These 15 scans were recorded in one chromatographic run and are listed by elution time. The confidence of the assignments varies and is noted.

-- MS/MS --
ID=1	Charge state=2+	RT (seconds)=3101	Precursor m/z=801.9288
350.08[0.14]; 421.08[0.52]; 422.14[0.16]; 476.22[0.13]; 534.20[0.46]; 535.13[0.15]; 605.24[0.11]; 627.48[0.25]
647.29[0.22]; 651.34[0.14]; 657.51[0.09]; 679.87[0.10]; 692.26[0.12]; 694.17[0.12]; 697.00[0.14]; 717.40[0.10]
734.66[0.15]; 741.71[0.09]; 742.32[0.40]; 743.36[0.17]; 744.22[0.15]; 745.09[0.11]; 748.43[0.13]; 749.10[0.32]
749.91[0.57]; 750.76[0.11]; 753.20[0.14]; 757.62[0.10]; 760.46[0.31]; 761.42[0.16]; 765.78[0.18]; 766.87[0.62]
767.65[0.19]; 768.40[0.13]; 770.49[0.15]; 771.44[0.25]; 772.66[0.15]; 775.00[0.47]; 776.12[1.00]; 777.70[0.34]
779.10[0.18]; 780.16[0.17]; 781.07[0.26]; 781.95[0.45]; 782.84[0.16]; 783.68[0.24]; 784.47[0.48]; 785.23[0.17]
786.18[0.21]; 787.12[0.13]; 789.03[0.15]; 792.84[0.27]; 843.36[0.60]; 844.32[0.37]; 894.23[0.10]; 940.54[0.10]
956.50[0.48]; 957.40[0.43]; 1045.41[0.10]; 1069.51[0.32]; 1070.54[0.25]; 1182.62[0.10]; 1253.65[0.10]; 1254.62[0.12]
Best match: (cam)-YEALLLTHETSIR (0.85)
Theoretical neutral mass: 1601.8413 Da
Precursor error: +1.1 ppm
Stretches of unproven order: Y1-E2, T10-R13
Fragment assignments: y4 = 476.22 | y5 = 605.24 | y6 = 742.32 | y7 = 843.36 | y8 = 956.50 | y9 = 1069.51 | y10 = 1182.62 | y11 = 1253.65 | y11(2+) = 627.48 | b2 = 350.08 | b3 = 421.08 | b4 = 534.20 | b5 = 647.29 | b6 = 760.46 | precursor-18(2+) = 792.84 | b3 iso1 = 422.14 | b4 iso1 = 535.13 | y6 iso1 = 743.36 | b6 iso1 = 761.42 | y7 iso1 = 844.32 | y9 iso1 = 1070.54

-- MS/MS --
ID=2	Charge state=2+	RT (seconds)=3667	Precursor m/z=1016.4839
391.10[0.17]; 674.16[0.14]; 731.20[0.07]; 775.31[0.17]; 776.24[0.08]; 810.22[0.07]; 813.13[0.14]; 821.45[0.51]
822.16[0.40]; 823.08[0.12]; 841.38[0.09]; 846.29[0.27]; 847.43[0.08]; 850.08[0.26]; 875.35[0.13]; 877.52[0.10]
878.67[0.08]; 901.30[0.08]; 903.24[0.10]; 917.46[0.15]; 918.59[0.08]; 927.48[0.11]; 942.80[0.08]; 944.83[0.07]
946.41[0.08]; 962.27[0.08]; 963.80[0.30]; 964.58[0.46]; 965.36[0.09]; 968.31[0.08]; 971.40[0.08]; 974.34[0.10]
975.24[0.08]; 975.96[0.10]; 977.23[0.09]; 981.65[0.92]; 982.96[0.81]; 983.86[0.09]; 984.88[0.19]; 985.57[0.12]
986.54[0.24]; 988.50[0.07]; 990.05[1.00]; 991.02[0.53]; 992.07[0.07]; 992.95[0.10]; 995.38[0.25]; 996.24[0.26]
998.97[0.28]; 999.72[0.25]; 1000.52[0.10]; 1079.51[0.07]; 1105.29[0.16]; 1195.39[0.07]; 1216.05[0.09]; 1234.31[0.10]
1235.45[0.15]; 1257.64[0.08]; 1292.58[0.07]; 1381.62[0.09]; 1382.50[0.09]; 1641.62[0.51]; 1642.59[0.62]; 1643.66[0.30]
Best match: (cam)-YGIPYFETSAATGQNVEK (0.70)
Fragment assignments: y6 = 674.16 | y7 = 775.31 | y8 = 846.29 | y9 = 917.46 | y13 = 1381.62 | y15 = 1641.62 | y15(2+) = 821.45 | b3 = 391.10 | y7 iso1 = 776.24 | y8 iso1 = 847.43 | y9 iso1 = 918.59 | y13 iso1 = 1382.50 | y15 iso1 = 1642.59

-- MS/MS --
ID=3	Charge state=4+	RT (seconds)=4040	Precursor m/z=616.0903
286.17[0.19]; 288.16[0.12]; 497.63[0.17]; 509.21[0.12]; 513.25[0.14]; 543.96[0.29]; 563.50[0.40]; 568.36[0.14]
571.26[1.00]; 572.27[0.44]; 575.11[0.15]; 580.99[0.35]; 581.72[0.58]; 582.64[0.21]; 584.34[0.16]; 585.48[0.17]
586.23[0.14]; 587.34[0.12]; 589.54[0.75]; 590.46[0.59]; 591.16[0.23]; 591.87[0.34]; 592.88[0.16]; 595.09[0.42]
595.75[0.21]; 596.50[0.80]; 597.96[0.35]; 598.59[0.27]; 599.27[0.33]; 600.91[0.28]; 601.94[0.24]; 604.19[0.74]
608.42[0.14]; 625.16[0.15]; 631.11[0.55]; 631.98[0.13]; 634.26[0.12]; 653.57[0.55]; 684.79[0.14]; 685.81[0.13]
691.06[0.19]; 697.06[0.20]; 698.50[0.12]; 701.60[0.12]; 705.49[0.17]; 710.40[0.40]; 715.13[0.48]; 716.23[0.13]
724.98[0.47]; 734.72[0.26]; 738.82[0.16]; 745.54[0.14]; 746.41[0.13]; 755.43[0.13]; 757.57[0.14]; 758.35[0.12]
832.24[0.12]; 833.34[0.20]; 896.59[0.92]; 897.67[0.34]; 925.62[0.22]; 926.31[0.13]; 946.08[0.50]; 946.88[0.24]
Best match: (cam)-ARDIVPGDIVEVAVGDKVPADLR (0.75)
Fragment assignments: y2 = 288.16 | y5 = 571.26 | y13(2+) = 684.79 | y14(2+) = 734.72 | y18(2+) = 925.62 | b4 = 513.25 | b13(2+) = 697.06 | b17(2+) = 896.59 | b18(2+) = 946.08 | b18(3+) = 631.11 | y5 iso1 = 572.27

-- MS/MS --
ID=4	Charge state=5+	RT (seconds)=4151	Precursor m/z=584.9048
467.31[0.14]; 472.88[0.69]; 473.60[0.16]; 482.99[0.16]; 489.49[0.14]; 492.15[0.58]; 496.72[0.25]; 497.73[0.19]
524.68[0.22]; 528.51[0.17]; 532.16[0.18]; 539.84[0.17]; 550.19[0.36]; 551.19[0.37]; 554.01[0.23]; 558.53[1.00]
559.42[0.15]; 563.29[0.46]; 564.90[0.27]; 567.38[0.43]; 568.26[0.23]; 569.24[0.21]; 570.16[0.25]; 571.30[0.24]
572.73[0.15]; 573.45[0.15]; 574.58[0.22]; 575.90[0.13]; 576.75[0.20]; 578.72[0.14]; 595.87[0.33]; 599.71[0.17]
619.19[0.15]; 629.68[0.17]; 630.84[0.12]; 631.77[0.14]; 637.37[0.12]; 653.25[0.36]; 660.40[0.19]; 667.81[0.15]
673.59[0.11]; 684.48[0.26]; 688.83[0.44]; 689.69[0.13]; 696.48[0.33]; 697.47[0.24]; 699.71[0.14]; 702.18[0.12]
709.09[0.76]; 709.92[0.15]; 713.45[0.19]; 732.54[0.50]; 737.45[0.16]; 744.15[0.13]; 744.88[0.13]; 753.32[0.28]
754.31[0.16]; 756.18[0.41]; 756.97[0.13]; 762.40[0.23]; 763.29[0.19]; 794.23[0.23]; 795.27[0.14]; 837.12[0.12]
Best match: no confident match

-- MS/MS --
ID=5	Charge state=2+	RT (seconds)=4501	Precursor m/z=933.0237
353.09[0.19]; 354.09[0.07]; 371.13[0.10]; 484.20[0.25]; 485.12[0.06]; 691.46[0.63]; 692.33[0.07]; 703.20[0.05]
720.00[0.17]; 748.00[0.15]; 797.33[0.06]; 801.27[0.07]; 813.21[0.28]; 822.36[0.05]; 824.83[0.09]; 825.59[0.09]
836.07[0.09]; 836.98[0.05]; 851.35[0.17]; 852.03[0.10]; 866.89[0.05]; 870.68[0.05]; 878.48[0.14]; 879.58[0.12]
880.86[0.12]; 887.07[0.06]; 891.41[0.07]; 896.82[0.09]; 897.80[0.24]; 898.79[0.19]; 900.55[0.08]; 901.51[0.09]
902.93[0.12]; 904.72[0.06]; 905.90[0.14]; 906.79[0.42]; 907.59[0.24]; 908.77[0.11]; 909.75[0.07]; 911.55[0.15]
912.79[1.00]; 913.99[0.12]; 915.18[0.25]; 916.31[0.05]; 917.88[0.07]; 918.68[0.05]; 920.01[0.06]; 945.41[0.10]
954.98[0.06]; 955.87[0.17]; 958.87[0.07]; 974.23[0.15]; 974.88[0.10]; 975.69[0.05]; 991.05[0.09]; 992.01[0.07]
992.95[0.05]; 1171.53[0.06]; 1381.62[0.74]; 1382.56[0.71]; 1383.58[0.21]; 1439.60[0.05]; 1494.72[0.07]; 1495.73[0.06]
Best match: (cam)-LTVLPPELGNLDLTGQK (0.25)
Fragment assignments: y9 = 945.41 | y13 = 1381.62 | y13(2+) = 691.46 | y14 = 1494.72 | y14(2+) = 748.00 | b3 = 371.13 | b4 = 484.20 | b3-18 = 353.09 | b4 iso1 = 485.12 | y13 iso1 = 1382.56 | y14 iso1 = 1495.73

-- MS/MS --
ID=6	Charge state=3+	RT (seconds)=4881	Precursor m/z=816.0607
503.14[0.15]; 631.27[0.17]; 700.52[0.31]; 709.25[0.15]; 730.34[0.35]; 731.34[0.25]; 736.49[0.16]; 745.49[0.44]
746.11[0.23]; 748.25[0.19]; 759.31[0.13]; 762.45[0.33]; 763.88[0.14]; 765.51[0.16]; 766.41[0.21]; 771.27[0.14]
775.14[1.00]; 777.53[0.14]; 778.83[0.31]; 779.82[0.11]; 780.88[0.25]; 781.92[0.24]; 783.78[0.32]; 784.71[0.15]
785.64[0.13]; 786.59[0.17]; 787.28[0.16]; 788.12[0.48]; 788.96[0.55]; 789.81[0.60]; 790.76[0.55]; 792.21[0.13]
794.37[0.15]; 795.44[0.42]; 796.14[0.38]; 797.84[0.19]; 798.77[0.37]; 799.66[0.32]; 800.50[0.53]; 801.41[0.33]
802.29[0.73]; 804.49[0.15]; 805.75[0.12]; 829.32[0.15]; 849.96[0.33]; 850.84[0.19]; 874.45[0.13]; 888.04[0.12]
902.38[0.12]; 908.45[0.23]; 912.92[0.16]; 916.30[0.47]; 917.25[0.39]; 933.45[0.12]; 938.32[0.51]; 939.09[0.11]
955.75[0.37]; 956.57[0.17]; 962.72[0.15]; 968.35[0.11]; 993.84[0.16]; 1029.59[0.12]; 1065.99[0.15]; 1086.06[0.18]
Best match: (cam)-AQEAC(cam)GPLEMDSALSVVQNLEK (0.20); alternatively AQEAC(cam)GPLEM(cam)DSALSVVQNLEK (0.05)
Fragment assignments, taking the likeliest candidate: y4 = 503.14 | y5 = 631.27 | y6 = 730.34 | y8 = 916.30 | b7 = 771.27 | b13(2+) = 709.25 | b17(2+) = 908.45 | b20(2+) = 1086.06 | b13-18(2+) = 700.52 | b15-18(2+) = 800.50 | y9 or b19(2+) = 1029.59

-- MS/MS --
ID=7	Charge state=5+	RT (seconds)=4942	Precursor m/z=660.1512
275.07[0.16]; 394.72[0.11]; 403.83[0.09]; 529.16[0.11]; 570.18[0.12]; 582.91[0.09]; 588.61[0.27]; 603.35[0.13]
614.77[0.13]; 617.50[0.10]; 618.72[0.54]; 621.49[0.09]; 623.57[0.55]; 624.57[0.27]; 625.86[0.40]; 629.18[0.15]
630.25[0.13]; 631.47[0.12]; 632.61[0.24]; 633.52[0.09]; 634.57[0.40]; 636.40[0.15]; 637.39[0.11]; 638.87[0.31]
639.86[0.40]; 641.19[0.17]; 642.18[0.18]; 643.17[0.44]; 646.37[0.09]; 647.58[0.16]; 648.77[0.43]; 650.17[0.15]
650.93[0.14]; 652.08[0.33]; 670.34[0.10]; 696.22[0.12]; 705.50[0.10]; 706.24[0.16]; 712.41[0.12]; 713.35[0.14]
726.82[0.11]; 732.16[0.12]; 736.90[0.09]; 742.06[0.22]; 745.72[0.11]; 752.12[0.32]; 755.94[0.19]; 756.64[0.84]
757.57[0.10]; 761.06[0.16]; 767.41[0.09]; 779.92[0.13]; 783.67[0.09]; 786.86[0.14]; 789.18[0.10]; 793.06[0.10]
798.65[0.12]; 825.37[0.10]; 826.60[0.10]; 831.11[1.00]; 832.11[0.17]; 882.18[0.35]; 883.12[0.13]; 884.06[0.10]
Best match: unassigned

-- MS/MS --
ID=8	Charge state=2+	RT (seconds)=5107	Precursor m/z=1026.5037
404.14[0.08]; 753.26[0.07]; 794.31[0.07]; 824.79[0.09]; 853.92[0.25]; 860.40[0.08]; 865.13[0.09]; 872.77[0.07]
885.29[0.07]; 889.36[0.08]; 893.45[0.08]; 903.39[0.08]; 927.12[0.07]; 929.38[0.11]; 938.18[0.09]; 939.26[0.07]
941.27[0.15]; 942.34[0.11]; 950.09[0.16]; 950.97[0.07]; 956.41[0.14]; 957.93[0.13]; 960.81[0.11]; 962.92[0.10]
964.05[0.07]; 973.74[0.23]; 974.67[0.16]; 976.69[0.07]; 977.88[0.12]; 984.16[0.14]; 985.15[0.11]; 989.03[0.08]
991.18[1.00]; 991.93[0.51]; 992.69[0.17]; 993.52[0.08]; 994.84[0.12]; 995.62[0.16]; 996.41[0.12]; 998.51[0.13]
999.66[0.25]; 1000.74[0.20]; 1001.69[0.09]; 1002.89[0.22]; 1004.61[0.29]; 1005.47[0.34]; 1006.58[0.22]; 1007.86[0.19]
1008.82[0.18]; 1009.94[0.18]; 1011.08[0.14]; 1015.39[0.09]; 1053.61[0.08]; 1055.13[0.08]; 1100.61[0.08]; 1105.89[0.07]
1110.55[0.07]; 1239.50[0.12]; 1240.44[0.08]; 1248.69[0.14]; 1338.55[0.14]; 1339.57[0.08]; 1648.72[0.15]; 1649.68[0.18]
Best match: (cam)-AFGAPNVVEDEIDQYLSK (0.35)
Fragment assignments: y6 = 753.26 | y8 = 995.62 | y9 = 1110.55 | y10 = 1239.50 | y11 = 1338.55 | y14 = 1648.72 | y14(2+) = 824.79 | y15(2+) = 860.40 | b4 = 404.14 | y10 iso1 = 1240.44 | y11 iso1 = 1339.57 | y14 iso1 = 1649.68

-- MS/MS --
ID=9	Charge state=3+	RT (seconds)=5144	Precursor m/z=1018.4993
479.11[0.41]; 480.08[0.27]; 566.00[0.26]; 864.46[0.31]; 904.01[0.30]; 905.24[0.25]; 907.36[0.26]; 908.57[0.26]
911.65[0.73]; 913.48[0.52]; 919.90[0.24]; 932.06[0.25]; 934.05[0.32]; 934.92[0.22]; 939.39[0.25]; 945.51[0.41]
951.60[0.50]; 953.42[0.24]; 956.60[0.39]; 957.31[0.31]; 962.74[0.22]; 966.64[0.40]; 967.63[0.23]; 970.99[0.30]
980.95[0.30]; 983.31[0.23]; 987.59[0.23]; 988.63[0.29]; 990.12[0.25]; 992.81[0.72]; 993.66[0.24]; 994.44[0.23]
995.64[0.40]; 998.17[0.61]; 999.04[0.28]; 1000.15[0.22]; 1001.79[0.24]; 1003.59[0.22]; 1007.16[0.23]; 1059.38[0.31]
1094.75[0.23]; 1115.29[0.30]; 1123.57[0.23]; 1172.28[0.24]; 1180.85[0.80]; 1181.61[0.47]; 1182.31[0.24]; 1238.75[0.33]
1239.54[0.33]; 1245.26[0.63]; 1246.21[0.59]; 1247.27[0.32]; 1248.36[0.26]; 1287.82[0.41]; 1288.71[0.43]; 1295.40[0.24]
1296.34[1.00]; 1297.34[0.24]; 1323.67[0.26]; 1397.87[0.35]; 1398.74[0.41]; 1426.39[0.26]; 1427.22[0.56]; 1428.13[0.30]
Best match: TEDSGLQTQVIAAATQ(deam)C(cam)ALSTSQLVAC(cam)TK (0.40); alternatively TEDSGLQTQVIAAATQC(cam)ALSTSQ(deam)LVAC(cam)TK (0.05)
Fragment assignments, taking the likeliest candidate: y4 = 479.11 | y10 = 1094.75 | y19(2+) = 998.17 | b10 = 1059.38 | b19(2+) = 980.95 | b23(2+) = 1182.31 | b24(2+) = 1238.75 | b26(2+) = 1323.67

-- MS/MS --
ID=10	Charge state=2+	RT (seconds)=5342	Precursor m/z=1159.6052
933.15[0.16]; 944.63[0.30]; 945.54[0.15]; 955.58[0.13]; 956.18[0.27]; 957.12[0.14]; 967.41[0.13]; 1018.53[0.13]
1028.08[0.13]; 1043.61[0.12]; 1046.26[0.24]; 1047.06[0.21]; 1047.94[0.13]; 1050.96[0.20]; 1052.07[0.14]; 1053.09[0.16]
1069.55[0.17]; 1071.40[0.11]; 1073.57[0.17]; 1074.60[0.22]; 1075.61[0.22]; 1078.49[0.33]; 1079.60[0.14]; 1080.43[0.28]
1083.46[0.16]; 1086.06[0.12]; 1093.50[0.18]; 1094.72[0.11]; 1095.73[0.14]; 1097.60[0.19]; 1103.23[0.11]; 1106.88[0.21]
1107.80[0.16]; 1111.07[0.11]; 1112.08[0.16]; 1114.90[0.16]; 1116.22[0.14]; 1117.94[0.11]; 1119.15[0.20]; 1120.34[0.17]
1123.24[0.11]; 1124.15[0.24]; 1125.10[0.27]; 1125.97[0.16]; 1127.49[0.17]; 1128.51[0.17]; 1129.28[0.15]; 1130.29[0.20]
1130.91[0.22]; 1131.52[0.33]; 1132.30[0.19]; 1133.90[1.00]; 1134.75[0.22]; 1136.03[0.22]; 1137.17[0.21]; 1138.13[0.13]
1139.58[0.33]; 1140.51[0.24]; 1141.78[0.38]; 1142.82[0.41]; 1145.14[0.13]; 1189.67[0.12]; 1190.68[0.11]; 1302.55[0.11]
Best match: unknown

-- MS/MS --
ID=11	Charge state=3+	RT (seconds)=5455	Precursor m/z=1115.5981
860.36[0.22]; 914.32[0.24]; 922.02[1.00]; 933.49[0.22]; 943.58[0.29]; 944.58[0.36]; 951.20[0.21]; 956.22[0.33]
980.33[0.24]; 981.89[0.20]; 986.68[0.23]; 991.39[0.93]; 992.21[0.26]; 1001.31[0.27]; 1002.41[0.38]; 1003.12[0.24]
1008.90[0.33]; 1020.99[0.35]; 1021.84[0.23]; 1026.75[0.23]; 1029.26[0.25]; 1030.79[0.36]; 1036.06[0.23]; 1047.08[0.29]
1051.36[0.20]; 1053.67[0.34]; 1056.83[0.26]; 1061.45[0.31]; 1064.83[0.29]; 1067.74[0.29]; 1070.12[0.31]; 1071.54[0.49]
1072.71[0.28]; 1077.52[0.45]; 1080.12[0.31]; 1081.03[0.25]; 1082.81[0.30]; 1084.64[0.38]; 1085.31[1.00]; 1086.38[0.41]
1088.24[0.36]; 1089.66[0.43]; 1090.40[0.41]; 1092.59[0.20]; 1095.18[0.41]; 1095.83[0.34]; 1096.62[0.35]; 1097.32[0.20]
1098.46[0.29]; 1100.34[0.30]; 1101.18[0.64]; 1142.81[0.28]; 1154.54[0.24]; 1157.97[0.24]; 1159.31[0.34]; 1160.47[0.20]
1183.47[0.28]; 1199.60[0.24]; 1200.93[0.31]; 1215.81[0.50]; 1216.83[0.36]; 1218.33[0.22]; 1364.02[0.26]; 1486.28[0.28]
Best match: no reliable match

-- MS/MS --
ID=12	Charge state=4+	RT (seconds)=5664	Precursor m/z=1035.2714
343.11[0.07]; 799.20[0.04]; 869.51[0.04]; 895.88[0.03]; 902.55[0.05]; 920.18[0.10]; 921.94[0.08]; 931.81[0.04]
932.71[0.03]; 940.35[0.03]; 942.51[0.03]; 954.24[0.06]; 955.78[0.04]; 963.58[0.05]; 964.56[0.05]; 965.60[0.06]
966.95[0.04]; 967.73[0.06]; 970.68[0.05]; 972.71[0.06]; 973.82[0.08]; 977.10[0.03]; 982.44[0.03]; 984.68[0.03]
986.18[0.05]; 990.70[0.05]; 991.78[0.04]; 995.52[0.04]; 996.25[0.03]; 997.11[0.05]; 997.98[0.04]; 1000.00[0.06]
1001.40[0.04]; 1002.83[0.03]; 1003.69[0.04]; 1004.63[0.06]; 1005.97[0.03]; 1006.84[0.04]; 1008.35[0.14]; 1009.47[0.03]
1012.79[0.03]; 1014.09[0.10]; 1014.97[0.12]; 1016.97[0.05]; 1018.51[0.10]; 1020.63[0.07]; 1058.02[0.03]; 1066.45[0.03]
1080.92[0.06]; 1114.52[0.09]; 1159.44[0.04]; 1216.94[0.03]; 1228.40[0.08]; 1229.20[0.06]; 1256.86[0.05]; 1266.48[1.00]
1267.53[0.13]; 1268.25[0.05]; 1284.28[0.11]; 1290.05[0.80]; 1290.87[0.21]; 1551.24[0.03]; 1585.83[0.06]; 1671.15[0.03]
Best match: no peptide assigned

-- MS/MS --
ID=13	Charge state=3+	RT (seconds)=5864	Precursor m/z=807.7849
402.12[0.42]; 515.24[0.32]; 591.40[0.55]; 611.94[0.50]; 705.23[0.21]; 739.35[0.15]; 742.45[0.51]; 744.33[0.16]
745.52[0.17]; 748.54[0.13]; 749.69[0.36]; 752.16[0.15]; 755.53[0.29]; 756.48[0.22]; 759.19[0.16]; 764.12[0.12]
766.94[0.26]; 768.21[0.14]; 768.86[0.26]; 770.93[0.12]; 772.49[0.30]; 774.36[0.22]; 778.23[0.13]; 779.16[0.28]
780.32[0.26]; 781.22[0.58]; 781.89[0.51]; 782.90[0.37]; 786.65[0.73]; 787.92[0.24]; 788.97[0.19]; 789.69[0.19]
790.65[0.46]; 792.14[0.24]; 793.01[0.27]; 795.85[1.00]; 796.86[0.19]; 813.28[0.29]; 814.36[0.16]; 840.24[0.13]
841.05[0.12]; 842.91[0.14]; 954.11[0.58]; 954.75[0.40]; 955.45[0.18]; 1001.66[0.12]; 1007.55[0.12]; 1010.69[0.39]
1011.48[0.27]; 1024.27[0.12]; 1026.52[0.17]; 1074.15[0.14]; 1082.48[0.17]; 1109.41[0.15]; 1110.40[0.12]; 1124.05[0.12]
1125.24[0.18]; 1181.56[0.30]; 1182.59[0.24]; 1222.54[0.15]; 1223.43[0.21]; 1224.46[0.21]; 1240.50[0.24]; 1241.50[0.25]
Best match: unidentified

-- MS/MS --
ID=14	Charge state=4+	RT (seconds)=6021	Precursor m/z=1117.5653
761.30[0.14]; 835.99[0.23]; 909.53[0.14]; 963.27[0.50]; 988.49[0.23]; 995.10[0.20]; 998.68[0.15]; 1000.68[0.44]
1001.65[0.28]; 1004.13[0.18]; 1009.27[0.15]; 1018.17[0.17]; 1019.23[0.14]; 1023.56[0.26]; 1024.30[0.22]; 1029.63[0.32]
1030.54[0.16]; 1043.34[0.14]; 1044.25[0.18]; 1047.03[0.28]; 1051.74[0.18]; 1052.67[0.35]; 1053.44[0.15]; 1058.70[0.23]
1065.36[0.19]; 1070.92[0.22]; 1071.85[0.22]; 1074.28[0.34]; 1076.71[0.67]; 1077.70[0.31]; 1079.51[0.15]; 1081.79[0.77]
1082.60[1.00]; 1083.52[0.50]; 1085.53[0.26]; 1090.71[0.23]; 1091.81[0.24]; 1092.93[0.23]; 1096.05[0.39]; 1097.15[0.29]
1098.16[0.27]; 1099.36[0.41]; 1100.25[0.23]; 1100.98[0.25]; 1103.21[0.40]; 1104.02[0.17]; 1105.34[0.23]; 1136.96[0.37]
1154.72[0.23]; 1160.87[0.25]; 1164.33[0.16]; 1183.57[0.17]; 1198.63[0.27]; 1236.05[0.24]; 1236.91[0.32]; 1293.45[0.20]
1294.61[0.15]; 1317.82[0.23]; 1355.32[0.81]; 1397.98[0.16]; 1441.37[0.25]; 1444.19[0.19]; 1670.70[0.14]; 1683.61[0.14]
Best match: HQLLEAEMLAREDPLKDLNDLAQELISSGTFNIDQIEEK isolated at M+1 (0.25)
Fragment assignments: y6 = 761.30 | y8 = 988.49 | y11 = 1293.45 | b9 = 1065.36 | b25(3+) = 963.27 | b26(3+) = 1000.68 | b27(3+) = 1029.63 | b37(3+) = 1397.98 | b25(2+) or y38(3+) = 1444.19 | y11 iso1 = 1294.61

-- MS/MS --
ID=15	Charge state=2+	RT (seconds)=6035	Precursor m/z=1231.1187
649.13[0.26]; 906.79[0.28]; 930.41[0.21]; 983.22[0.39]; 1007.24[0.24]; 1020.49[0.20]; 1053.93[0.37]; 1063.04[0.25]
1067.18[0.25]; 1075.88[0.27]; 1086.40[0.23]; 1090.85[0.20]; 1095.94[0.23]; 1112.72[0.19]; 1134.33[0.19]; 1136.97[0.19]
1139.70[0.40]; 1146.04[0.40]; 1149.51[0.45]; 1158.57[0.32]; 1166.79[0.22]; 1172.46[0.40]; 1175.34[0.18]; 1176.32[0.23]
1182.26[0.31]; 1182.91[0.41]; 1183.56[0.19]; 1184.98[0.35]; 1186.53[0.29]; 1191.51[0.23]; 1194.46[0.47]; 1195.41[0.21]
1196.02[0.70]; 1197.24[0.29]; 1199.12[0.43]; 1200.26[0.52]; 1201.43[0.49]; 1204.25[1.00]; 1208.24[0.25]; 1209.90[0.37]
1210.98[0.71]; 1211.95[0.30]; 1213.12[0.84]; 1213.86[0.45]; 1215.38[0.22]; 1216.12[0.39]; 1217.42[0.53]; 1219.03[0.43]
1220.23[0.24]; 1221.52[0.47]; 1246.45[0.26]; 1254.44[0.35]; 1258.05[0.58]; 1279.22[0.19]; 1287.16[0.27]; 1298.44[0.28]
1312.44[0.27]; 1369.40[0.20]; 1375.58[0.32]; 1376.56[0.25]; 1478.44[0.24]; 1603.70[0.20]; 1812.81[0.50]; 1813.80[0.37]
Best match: unknown

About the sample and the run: Proteins were cut into peptides with trypsin. MS/MS fragmentation: CID. Fragment masses are of low resolution, good to about 0.5 m/z.